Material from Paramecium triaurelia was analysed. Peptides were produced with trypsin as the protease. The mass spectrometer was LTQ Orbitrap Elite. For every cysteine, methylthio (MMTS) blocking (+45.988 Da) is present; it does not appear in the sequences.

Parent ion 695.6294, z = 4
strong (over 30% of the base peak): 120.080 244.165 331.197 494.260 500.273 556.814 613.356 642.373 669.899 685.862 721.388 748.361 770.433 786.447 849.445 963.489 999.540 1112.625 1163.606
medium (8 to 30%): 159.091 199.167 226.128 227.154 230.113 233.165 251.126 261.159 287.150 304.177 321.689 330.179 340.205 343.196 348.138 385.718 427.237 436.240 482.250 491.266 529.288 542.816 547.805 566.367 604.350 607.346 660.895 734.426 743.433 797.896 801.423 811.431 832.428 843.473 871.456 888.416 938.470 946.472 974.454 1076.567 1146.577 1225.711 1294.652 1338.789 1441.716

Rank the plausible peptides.
FRPQLQTQLILFMSLNQNIYSPK, probability 99%

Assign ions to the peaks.
y2 (244.165), y3 (331.197), y4 (494.260), y5 (607.346), y6 (721.388), y7 (849.445), y8 (963.489), y8^2+ (482.250), y9 (1076.567), y10 (1163.606), y11 (1294.652), y12 (1441.716), b2 (304.177), b4 (529.288), b5 (642.373), b5^2+ (321.689), b6 (770.433), b6^2+ (385.718), b7^2+ (436.240), b8 (999.540), b8^2+ (500.273), b9 (1112.625), b9^2+ (556.814), b10 (1225.711), b10^2+ (613.356), b11 (1338.789), b11^2+ (669.899), b12^2+ (743.433), y7-NH3 (832.428), y8-NH3 (946.472), y10-NH3 (1146.577), b2-NH3 (287.150), b7-H2O^2+ (427.237), b8-H2O^2+ (491.266), b9-H2O^2+ (547.805), b10-H2O^2+ (604.350), b11-H2O^2+ (660.895), b12-H2O^2+ (734.426), int QT (230.113), int LF-CO (233.165), int LF (261.159), int LQT (343.196), imm. F (120.080)